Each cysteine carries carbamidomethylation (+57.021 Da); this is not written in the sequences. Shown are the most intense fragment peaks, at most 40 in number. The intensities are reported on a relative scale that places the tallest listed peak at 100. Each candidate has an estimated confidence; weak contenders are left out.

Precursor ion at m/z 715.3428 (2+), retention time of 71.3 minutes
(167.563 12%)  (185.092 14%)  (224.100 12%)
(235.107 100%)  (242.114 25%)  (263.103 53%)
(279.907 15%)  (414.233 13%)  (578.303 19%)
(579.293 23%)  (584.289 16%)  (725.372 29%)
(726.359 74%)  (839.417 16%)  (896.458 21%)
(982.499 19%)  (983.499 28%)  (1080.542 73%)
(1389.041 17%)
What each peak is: y5 (579.293); y6 +F (726.359); y8 +GI (896.458); y9 +S (983.499); y10 +P (1080.542); y11^2 +S (584.289); b2 +DF (263.103); a2 (235.107); SP internal (185.092); PSG internal (242.114)
Suggested sequence: DFSPSGIFGAFQ(+0.98)R
Conf.: very likely, 85%
Modifications: deamidation on Q12
Precursor error: +2.6 ppm
Share of listed intensity explained: 74%
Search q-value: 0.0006
Organism: Homo sapiens
Precursor neutral mass: 1428.671 Da

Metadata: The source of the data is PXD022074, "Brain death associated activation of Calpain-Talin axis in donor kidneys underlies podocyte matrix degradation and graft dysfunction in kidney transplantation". Taxon: Homo sapiens. Sample details: run type: fraction series; material: kidney cortex biopsy, pooled; fraction: gel slice 24. Proteins were subjected to digestion with trypsin. The instrument in this experiment was Q Exactive HF.